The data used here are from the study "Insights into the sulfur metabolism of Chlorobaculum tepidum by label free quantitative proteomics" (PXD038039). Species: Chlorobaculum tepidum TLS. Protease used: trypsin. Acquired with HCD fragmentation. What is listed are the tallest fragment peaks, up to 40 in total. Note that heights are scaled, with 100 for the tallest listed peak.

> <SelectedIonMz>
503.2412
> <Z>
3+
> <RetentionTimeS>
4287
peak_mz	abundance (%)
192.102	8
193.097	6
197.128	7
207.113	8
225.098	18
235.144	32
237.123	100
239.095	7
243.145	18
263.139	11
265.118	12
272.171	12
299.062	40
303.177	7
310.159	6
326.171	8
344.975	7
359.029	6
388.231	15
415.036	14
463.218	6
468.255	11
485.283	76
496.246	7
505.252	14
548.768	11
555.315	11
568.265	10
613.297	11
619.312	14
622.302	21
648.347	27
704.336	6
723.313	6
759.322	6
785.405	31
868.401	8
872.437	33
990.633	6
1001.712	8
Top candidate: TYFSHSHYPGGVR
Estimated probability: 99%
Lower-ranked matches: n/a
Formula: C69H94N20O19
Mass error: +0.9 ppm
Intensity explained: 62%
Bond coverage: 8 of 12
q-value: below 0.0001
From protein: Large ribosomal subunit protein uL13 (rplM, Q8KBK4)
Location: 79-91
Protein's organism: Chlorobaculum tepidum
Neutral mass: 1506.702 Da
Peak assignments:
225.098 internal SH
237.123 a2
243.145 y5^2+
265.118 b2
388.231 y4
468.255 y5-NH3
485.283 y5
496.246 y9-H2O^2+
505.252 y9^2+
548.768 y10^2+
613.297 y11-H2O^2+
622.302 y11^2+
648.347 y6
723.313 b6
785.405 y7
872.437 y8